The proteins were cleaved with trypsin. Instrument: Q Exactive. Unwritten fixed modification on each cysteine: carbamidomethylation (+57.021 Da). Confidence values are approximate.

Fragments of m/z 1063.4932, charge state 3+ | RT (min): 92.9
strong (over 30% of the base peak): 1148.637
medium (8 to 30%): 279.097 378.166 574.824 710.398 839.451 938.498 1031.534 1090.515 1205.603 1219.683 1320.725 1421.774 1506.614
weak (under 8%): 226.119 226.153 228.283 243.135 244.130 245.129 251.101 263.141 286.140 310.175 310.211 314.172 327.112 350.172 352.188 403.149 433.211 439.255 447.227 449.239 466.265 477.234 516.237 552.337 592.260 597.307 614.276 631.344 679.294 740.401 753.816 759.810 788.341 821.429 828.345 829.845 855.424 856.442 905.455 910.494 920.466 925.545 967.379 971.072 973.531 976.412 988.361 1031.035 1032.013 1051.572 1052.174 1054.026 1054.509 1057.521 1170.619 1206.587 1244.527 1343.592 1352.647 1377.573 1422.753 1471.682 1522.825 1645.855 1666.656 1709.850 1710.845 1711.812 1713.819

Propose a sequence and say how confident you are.
YDVVDSPKDAN(deam)GDECTTTAPLVELMGVYK
Estimated confidence: probable

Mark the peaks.
226.153 (PK internal) | 243.135 (EL internal) | 244.130 (KD internal) | 251.101 (a2) | 263.141 (VY internal) | 279.097 (b2) | 310.175 (y2) | 310.211 (PLV internal) | 314.172 (DVV internal) | 350.172 (a3) | 378.166 (b3) | 439.255 (PLVE internal) | 449.239 (y4-NH3) | 466.265 (y4) | 477.234 (b4) | 552.337 (PLVEL internal) | 574.824 (y10 2+) | 592.260 (b5) | 597.307 (y5) | 679.294 (b6) | 710.398 (y6) | 753.816 (b14 2+) | 821.429 (y7-H2O) | 938.498 (y8) | 1051.572 (y9) | 1090.515 (b10) | 1148.637 (y10) | 1219.683 (y11) | 1244.527 (b12-H2O) | 1320.725 (y12) | 1377.573 (b13) | 1421.774 (y13) | 1506.614 (b14) | 1522.825 (y14) | 1666.656 (b15)